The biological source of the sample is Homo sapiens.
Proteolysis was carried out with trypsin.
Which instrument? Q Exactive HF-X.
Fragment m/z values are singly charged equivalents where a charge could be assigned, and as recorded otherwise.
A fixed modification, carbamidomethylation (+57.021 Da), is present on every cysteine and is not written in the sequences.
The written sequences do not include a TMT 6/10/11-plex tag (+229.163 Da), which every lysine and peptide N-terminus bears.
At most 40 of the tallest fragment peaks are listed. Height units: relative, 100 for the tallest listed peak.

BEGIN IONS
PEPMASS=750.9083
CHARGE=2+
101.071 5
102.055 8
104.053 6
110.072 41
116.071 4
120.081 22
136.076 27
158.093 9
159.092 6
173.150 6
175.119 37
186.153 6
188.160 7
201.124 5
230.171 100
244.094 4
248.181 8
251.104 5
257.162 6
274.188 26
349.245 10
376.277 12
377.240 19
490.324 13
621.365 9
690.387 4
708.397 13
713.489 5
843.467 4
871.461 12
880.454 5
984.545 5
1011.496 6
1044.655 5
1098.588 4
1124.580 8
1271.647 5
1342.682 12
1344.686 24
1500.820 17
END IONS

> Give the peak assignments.
230.171 -> whole tag | 175.119 -> y1 | 136.076 -> Y immonium | 274.188 -> y2 | 120.081 -> F immonium | 377.240 -> b1 | 1500.820 -> parent | 490.324 -> b2 | 708.397 -> b4 | 871.461 -> b5 | 349.245 -> a1 | 621.365 -> b3 | 158.093 -> y1-NH3 | 1124.580 -> y9 | 102.055 -> E immonium | 1011.496 -> y8 | 104.053 -> M immonium | 257.162 -> y2-NH3 | 880.454 -> y7 | 251.104 -> internal SY | 984.545 -> b6 | 1098.588 -> b7 | 244.094 -> internal NE | 690.387 -> b4-H2O | 843.467 -> a5

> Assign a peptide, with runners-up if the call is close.
* FLMSYLNEVR (99%)

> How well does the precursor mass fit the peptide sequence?
The expected m/z is 750.9077, making the error +0.7 ppm.